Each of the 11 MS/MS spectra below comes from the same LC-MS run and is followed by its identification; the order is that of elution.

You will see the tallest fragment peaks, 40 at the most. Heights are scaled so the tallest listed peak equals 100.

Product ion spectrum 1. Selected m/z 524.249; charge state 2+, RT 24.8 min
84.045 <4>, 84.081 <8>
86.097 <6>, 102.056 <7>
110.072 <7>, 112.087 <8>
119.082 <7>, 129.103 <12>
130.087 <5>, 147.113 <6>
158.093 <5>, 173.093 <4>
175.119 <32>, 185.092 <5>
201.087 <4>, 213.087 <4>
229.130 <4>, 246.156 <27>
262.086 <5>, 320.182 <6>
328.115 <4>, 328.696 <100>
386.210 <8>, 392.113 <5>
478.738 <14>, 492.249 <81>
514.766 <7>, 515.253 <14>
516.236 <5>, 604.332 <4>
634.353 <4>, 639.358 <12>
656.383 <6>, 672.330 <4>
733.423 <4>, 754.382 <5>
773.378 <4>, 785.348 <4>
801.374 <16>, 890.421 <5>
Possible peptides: {"M(ox)EDPVRER": "good"}
Modified residues: oxidation on M1; Backbone bonds with an ion: 3 of 7; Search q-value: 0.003; Protein: Ankyrin-2 (Ank2, Q8C8R3)
Peak annotations:
84.045 <4> "imm(E-H2O)", 84.081 <8> "?"
86.097 <6> "?", 102.056 <7> "imm(E)"
110.072 <7> "?", 112.087 <8> "imm(R-NH3)"
119.082 <7> "?", 129.103 <12> "?"
130.087 <5> "?", 147.113 <6> "?"
158.093 <5> "y1-NH3", 173.093 <4> "?"
175.119 <32> "y1", 185.092 <5> "?"
201.087 <4> "?", 213.087 <4> "b2-CH4SO"
229.130 <4> "?", 246.156 <27> "?"
262.086 <5> "?", 320.182 <6> "y5-NH3²⁺"
328.115 <4> "b3-CH4SO", 328.696 <100> "y5²⁺"
386.210 <8> "y6²⁺", 392.113 <5> "b3"
478.738 <14> "?", 492.249 <81> "prec-CH4SO²⁺"
514.766 <7> "?", 515.253 <14> "?"
516.236 <5> "?", 604.332 <4> "?"
634.353 <4> "?", 639.358 <12> "y5-NH3"
656.383 <6> "y5", 672.330 <4> "?"
733.423 <4> "?", 754.382 <5> "y6-NH3"
773.378 <4> "?", 785.348 <4> "?"
801.374 <16> "?", 890.421 <5> "?"

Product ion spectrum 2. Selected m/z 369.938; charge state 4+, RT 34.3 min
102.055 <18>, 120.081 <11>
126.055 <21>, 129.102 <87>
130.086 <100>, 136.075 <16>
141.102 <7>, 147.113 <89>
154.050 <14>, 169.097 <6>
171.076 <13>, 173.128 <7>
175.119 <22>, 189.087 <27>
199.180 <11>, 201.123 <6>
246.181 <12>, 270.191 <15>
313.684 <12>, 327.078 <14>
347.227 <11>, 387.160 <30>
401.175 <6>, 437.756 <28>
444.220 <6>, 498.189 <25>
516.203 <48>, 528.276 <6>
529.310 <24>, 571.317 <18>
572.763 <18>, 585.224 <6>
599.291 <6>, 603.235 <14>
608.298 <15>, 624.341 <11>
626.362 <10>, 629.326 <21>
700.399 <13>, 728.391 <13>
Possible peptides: {"SERDDLREETVK": "good"}
Modified residues: none; Backbone bonds with an ion: 4 of 11; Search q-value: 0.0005
Peak annotations:
102.055 <18> "imm(E)", 120.081 <11> "?"
126.055 <21> "?", 129.102 <87> "y1-H2O"
130.086 <100> "y1-NH3", 136.075 <16> "?"
141.102 <7> "?", 147.113 <89> "y1"
154.050 <14> "?", 169.097 <6> "?"
171.076 <13> "?", 173.128 <7> "?"
175.119 <22> "?", 189.087 <27> "a2"
199.180 <11> "?", 201.123 <6> "?"
246.181 <12> "y2", 270.191 <15> "?"
313.684 <12> "?", 327.078 <14> "?"
347.227 <11> "y3", 387.160 <30> "int RDD"
401.175 <6> "int ERD", 437.756 <28> "y7²⁺"
444.220 <6> "?", 498.189 <25> "?"
516.203 <48> "int ERDD", 528.276 <6> "int LREE"
529.310 <24> "?", 571.317 <18> "?"
572.763 <18> "?", 585.224 <6> "b5-H2O"
599.291 <6> "?", 603.235 <14> "b5"
608.298 <15> "?", 624.341 <11> "?"
626.362 <10> "?", 629.326 <21> "?"
700.399 <13> "?", 728.391 <13> "?"

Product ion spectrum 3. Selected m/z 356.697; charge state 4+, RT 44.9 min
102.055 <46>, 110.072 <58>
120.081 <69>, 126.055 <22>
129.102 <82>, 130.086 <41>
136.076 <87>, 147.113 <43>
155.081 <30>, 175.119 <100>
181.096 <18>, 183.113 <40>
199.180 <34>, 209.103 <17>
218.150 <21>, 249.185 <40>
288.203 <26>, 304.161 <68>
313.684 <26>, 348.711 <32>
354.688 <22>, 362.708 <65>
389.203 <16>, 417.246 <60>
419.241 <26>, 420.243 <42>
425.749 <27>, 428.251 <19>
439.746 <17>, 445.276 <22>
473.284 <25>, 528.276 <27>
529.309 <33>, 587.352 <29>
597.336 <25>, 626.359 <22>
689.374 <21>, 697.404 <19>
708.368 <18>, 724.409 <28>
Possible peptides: {"GRKEPGVPGELER": "good"}
Modified residues: none; Backbone bonds with an ion: 5 of 12; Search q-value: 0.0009
Peak annotations:
102.055 <46> "imm(E)", 110.072 <58> "?"
120.081 <69> "?", 126.055 <22> "?"
129.102 <82> "?", 130.086 <41> "?"
136.076 <87> "?", 147.113 <43> "?"
155.081 <30> "?", 175.119 <100> "y1"
181.096 <18> "?", 183.113 <40> "?"
199.180 <34> "?", 209.103 <17> "?"
218.150 <21> "?", 249.185 <40> "?"
288.203 <26> "?", 304.161 <68> "y2"
313.684 <26> "?", 348.711 <32> "?"
354.688 <22> "?", 362.708 <65> "b7²⁺"
389.203 <16> "?", 417.246 <60> "y3"
419.241 <26> "?", 420.243 <42> "?"
425.749 <27> "?", 428.251 <19> "?"
439.746 <17> "b9²⁺", 445.276 <22> "?"
473.284 <25> "?", 528.276 <27> "y4-H2O"
529.309 <33> "?", 587.352 <29> "?"
597.336 <25> "?", 626.359 <22> "?"
689.374 <21> "?", 697.404 <19> "?"
708.368 <18> "?", 724.409 <28> "b7"

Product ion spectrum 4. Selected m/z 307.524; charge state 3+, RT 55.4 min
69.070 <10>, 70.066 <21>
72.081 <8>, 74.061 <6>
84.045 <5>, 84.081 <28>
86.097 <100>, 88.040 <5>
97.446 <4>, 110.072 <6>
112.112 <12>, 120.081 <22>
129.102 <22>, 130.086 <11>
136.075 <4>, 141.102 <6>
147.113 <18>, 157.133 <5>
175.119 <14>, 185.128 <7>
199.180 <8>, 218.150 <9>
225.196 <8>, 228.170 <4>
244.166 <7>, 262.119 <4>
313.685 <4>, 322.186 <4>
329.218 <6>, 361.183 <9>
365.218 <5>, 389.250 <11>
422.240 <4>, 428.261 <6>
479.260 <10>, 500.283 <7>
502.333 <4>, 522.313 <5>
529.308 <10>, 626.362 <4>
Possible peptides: {"KVTIGGFAK": "firm"}
Modified residues: none; Backbone bonds with an ion: 7 of 8; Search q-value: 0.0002; Protein: Tripartite motif-containing protein 46 (Trim46, Q7TNM2)
Peak annotations:
69.070 <10> "?", 70.066 <21> "?"
72.081 <8> "imm(V)", 74.061 <6> "y1²⁺"
84.045 <5> "?", 84.081 <28> "imm(K-NH3)"
86.097 <100> "imm(L/I)", 88.040 <5> "?"
97.446 <4> "?", 110.072 <6> "?"
112.112 <12> "?", 120.081 <22> "imm(F)"
129.102 <22> "y1-H2O", 130.086 <11> "y1-NH3"
136.075 <4> "?", 141.102 <6> "?"
147.113 <18> "y1", 157.133 <5> "?"
175.119 <14> "?", 185.128 <7> "?"
199.180 <8> "?", 218.150 <9> "y2"
225.196 <8> "?", 228.170 <4> "b2"
244.166 <7> "?", 262.119 <4> "int GGF"
313.685 <4> "?", 322.186 <4> "?"
329.218 <6> "b3", 361.183 <9> "?"
365.218 <5> "y3", 389.250 <11> "?"
422.240 <4> "y4", 428.261 <6> "?"
479.260 <10> "y5", 500.283 <7> "?"
502.333 <4> "?", 522.313 <5> "?"
529.308 <10> "?", 626.362 <4> "?"

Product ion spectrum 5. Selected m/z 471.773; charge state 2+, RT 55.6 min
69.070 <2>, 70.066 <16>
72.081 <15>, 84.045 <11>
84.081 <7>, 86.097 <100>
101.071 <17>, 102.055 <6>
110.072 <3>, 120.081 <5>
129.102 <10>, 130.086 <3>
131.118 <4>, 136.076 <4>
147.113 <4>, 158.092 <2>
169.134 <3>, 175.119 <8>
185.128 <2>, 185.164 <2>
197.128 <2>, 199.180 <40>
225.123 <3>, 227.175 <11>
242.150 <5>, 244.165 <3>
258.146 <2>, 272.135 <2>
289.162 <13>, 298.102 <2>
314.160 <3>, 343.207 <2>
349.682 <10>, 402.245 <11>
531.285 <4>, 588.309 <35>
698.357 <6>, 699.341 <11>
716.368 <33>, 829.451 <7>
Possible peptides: {"ILQGELGGR": "firm"}
Modified residues: none; Backbone bonds with an ion: 7 of 8; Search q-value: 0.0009; Protein: Spectrin beta chain (Sptbn4, Q8VIE5)
Peak annotations:
69.070 <2> "?", 70.066 <16> "?"
72.081 <15> "?", 84.045 <11> "imm(E-H2O)"
84.081 <7> "?", 86.097 <100> "imm(L/I)"
101.071 <17> "imm(Q)", 102.055 <6> "imm(E)"
110.072 <3> "?", 120.081 <5> "?"
129.102 <10> "?", 130.086 <3> "?"
131.118 <4> "?", 136.076 <4> "?"
147.113 <4> "?", 158.092 <2> "y1-NH3"
169.134 <3> "?", 175.119 <8> "y1"
185.128 <2> "?", 185.164 <2> "?"
197.128 <2> "?", 199.180 <40> "a2"
225.123 <3> "?", 227.175 <11> "b2"
242.150 <5> "int LQ", 244.165 <3> "?"
258.146 <2> "?", 272.135 <2> "y3-NH3"
289.162 <13> "y3", 298.102 <2> "?"
314.160 <3> "?", 343.207 <2> "?"
349.682 <10> "y7-H2O²⁺", 402.245 <11> "y4"
531.285 <4> "y5", 588.309 <35> "y6"
698.357 <6> "y7-H2O", 699.341 <11> "y7-NH3"
716.368 <33> "y7", 829.451 <7> "y8"

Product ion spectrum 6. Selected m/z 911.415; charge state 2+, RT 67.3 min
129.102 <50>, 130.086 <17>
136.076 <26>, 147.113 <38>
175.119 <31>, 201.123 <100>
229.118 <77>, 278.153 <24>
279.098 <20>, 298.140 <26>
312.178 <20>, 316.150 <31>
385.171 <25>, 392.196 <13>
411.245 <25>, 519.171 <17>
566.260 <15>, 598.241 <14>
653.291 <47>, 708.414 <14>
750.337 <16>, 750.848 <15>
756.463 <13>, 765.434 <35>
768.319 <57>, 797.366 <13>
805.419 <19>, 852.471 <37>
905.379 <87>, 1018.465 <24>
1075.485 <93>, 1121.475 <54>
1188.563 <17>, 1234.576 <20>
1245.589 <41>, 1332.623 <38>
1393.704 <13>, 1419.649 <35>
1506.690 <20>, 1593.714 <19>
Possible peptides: {"DLSSSSGLGLHDSSSNMK": "firm"}
Modified residues: none; Backbone bonds with an ion: 15 of 17; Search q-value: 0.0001; Protein: [F-actin]-monooxygenase MICAL3 (Mical3, Q8CJ19)
Peak annotations:
129.102 <50> "y1-H2O", 130.086 <17> "y1-NH3"
136.076 <26> "?", 147.113 <38> "y1"
175.119 <31> "?", 201.123 <100> "a2"
229.118 <77> "b2", 278.153 <24> "y2"
279.098 <20> "?", 298.140 <26> "b3-H2O"
312.178 <20> "?", 316.150 <31> "b3"
385.171 <25> "b4-H2O", 392.196 <13> "y3"
411.245 <25> "?", 519.171 <17> "?"
566.260 <15> "y5", 598.241 <14> "?"
653.291 <47> "y6", 708.414 <14> "?"
750.337 <16> "?", 750.848 <15> "?"
756.463 <13> "?", 765.434 <35> "?"
768.319 <57> "y7", 797.366 <13> "y16²⁺"
805.419 <19> "?", 852.471 <37> "?"
905.379 <87> "y8", 1018.465 <24> "y9"
1075.485 <93> "y10", 1121.475 <54> "?"
1188.563 <17> "y11", 1234.576 <20> "?"
1245.589 <41> "y12", 1332.623 <38> "y13"
1393.704 <13> "?", 1419.649 <35> "y14"
1506.690 <20> "y15", 1593.714 <19> "y16"

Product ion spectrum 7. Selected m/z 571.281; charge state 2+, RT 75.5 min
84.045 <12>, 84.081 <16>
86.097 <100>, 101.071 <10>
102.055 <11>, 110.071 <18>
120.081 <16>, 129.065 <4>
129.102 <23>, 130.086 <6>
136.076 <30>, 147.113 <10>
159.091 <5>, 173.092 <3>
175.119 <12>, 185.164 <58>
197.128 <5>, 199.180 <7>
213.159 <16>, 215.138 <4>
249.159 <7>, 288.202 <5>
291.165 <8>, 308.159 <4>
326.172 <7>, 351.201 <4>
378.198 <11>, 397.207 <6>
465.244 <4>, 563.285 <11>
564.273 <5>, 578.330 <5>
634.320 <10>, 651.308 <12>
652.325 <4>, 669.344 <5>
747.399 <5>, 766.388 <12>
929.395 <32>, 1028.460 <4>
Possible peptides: {"LVYDSWSSGK": "firm"}
Modified residues: none; Backbone bonds with an ion: 7 of 9; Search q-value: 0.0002; Protein: Ketimine reductase mu-crystallin (Crym, O54983)
Peak annotations:
84.045 <12> "?", 84.081 <16> "imm(K-NH3)"
86.097 <100> "imm(L/I)", 101.071 <10> "?"
102.055 <11> "?", 110.071 <18> "?"
120.081 <16> "?", 129.065 <4> "?"
129.102 <23> "y1-H2O", 130.086 <6> "y1-NH3"
136.076 <30> "imm(Y)", 147.113 <10> "y1"
159.091 <5> "imm(W)", 173.092 <3> "?"
175.119 <12> "?", 185.164 <58> "a2"
197.128 <5> "?", 199.180 <7> "?"
213.159 <16> "b2", 215.138 <4> "?"
249.159 <7> "?", 288.202 <5> "?"
291.165 <8> "y3", 308.159 <4> "?"
326.172 <7> "?", 351.201 <4> "?"
378.198 <11> "y4", 397.207 <6> "?"
465.244 <4> "?", 563.285 <11> "?"
564.273 <5> "y5", 578.330 <5> "?"
634.320 <10> "?", 651.308 <12> "y6"
652.325 <4> "?", 669.344 <5> "?"
747.399 <5> "?", 766.388 <12> "?"
929.395 <32> "y8", 1028.460 <4> "y9"

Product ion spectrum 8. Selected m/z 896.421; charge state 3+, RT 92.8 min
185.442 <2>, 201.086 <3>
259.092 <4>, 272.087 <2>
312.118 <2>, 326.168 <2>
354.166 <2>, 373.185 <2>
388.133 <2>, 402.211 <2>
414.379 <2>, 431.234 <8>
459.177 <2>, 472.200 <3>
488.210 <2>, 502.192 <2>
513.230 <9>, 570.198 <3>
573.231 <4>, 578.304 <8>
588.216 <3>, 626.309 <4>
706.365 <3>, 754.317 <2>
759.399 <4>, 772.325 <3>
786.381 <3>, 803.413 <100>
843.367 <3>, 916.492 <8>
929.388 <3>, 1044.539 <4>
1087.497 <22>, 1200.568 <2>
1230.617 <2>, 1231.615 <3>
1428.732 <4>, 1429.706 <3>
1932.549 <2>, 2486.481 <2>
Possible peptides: {"EAEEELAASGGQSPTGEQIPQFQQR": "firm"}
Modified residues: none; Backbone bonds with an ion: 13 of 24; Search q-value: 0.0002; Protein: Microtubule-actin cross-linking factor 1, isoforms 6/7 (Macf1, Q69ZZ9)
Peak annotations:
185.442 <2> "?", 201.086 <3> "b2"
259.092 <4> "int EE", 272.087 <2> "?"
312.118 <2> "b3-H2O", 326.168 <2> "?"
354.166 <2> "?", 373.185 <2> "int PQF"
388.133 <2> "int EEE", 402.211 <2> "y6²⁺"
414.379 <2> "?", 431.234 <8> "y3"
459.177 <2> "b4", 472.200 <3> "?"
488.210 <2> "?", 502.192 <2> "?"
513.230 <9> "int PTGEQ", 570.198 <3> "b5-H2O"
573.231 <4> "?", 578.304 <8> "y4"
588.216 <3> "b5", 626.309 <4> "int PTGEQI"
706.365 <3> "y5", 754.317 <2> "b7-H2O"
759.399 <4> "?", 772.325 <3> "b7"
786.381 <3> "y6-NH3", 803.413 <100> "y6"
843.367 <3> "b8", 916.492 <8> "y7"
929.388 <3> "?", 1044.539 <4> "y8"
1087.497 <22> "?", 1200.568 <2> "?"
1230.617 <2> "y10", 1231.615 <3> "y10+i"
1428.732 <4> "y12", 1429.706 <3> "?"
1932.549 <2> "?", 2486.481 <2> "?"

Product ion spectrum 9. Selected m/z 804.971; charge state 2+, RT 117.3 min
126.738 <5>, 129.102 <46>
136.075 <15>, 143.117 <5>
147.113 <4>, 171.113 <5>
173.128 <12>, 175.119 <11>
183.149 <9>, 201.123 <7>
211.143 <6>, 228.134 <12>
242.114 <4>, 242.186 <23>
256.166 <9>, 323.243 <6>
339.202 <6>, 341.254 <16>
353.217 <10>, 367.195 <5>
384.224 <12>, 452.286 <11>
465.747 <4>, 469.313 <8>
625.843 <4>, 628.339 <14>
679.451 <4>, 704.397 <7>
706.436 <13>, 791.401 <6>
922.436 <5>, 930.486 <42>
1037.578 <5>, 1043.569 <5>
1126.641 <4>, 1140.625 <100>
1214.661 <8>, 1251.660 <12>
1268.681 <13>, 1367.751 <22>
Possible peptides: {"LKVQPIPELSELSR": "firm"}
Modified residues: none; Backbone bonds with an ion: 7 of 13; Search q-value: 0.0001; Protein: Unconventional myosin-XVIIIa (Myo18a, Q9JMH9)
Peak annotations:
126.738 <5> "?", 129.102 <46> "?"
136.075 <15> "?", 143.117 <5> "?"
147.113 <4> "?", 171.113 <5> "?"
173.128 <12> "int LS-CO", 175.119 <11> "y1"
183.149 <9> "int PI-CO", 201.123 <7> "int LS"
211.143 <6> "int PI", 228.134 <12> "int VQ"
242.114 <4> "?", 242.186 <23> "b2"
256.166 <9> "?", 323.243 <6> "b3-H2O"
339.202 <6> "int QPI", 341.254 <16> "b3"
353.217 <10> "?", 367.195 <5> "?"
384.224 <12> "?", 452.286 <11> "b4-NH3"
465.747 <4> "y8²⁺", 469.313 <8> "b4"
625.843 <4> "y11-H2O²⁺", 628.339 <14> "?"
679.451 <4> "b6", 704.397 <7> "y6"
706.436 <13> "?", 791.401 <6> "?"
922.436 <5> "?", 930.486 <42> "y8"
1037.578 <5> "?", 1043.569 <5> "y9"
1126.641 <4> "?", 1140.625 <100> "y10"
1214.661 <8> "?", 1251.660 <12> "y11-NH3"
1268.681 <13> "y11", 1367.751 <22> "y12"

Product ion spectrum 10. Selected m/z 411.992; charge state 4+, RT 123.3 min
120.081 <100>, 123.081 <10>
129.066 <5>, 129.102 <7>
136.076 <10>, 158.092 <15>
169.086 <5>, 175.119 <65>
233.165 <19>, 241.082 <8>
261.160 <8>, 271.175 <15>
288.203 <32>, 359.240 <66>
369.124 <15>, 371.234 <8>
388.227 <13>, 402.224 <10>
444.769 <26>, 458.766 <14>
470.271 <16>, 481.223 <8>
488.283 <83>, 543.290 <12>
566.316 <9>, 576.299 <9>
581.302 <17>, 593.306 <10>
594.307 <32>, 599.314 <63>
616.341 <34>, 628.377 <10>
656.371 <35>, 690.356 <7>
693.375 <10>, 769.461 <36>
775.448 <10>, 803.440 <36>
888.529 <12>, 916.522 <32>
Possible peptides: {"KREELFLLQEALR": "firm"}
Modified residues: none; Backbone bonds with an ion: 9 of 12; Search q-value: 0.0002; Protein: Kinesin-like protein KIF21B (Kif21b, Q9QXL1)
Peak annotations:
120.081 <100> "imm(F)", 123.081 <10> "?"
129.066 <5> "?", 129.102 <7> "?"
136.076 <10> "?", 158.092 <15> "y1-NH3"
169.086 <5> "?", 175.119 <65> "y1"
233.165 <19> "int LF-CO", 241.082 <8> "?"
261.160 <8> "int LF", 271.175 <15> "y2-NH3"
288.203 <32> "y2", 359.240 <66> "y3"
369.124 <15> "?", 371.234 <8> "?"
388.227 <13> "?", 402.224 <10> "b6²⁺"
444.769 <26> "?", 458.766 <14> "b7²⁺"
470.271 <16> "y4-H2O", 481.223 <8> "?"
488.283 <83> "y4", 543.290 <12> "b4"
566.316 <9> "?", 576.299 <9> "?"
581.302 <17> "?", 593.306 <10> "?"
594.307 <32> "?", 599.314 <63> "y5-NH3"
616.341 <34> "y5", 628.377 <10> "a5"
656.371 <35> "b5", 690.356 <7> "?"
693.375 <10> "?", 769.461 <36> "?"
775.448 <10> "a6", 803.440 <36> "b6"
888.529 <12> "a7", 916.522 <32> "b7"

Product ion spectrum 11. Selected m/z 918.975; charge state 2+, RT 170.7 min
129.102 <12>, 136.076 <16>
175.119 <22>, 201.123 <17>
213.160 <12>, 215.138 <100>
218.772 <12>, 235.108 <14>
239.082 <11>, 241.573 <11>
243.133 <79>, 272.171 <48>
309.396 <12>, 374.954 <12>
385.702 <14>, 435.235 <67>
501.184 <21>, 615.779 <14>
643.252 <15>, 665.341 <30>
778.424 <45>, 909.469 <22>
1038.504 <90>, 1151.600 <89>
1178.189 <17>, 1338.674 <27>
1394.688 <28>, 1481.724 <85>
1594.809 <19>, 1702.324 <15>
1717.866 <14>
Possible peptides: {"EIISGWLEMLMVYPR": "firm"}
Modified residues: none; Backbone bonds with an ion: 11 of 14; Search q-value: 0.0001
Peak annotations:
129.102 <12> "?", 136.076 <16> "imm(Y)"
175.119 <22> "y1", 201.123 <17> "int IS"
213.160 <12> "?", 215.138 <100> "a2"
218.772 <12> "?", 235.108 <14> "?"
239.082 <11> "?", 241.573 <11> "?"
243.133 <79> "b2", 272.171 <48> "y2"
309.396 <12> "?", 374.954 <12> "?"
385.702 <14> "?", 435.235 <67> "y3"
501.184 <21> "?", 615.779 <14> "?"
643.252 <15> "?", 665.341 <30> "y5"
778.424 <45> "y6", 909.469 <22> "y7"
1038.504 <90> "y8", 1151.600 <89> "y9"
1178.189 <17> "?", 1338.674 <27> "?"
1394.688 <28> "y11", 1481.724 <85> "y12"
1594.809 <19> "y13", 1702.324 <15> "?"
1717.866 <14> "?"

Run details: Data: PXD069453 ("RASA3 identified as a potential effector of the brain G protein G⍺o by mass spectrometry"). Organism: Mus musculus. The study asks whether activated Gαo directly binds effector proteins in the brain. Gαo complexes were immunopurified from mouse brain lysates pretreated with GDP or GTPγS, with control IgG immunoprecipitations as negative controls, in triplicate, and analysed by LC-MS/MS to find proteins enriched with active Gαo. Sample details: material: whole brain lysate immunoprecipitate; treatment: control IgG IP; extract: gel plug in-gel tryptic digest. Enzyme: trypsin. Instrument: Q Exactive Plus; fragmentation: HCD.